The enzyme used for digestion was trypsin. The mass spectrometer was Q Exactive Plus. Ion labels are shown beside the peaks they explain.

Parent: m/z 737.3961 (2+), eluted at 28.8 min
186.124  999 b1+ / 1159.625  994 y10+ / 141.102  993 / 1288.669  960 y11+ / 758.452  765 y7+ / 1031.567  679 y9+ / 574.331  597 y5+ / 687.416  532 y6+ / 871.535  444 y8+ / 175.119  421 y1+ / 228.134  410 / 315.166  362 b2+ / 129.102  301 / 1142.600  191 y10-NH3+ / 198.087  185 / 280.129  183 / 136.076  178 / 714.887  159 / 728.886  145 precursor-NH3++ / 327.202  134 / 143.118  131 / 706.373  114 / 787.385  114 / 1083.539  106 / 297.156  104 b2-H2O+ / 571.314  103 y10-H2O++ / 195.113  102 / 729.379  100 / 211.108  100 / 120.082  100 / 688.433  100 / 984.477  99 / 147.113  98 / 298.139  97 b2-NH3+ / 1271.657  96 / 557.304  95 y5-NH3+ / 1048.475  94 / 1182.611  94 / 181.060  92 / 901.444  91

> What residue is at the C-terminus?
Arginine, i.e. R.

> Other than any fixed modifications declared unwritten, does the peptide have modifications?
Yes. Modification(s): carbamidomethylation on the N-terminus and carbamidomethylation on C4.

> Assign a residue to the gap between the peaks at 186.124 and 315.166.
Gap 129.042: glutamate (E), residue mass 129.043.

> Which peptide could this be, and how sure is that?
* [+57.0215]-KEQC[+57.0215]LALGTQLR | 85%
* another sequence or form | 15%

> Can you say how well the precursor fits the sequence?
Theoretical m/z 737.3958; mass error +0.5 ppm.

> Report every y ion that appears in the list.
y1, y5, y6, y7, y8, y9, y10 and y11.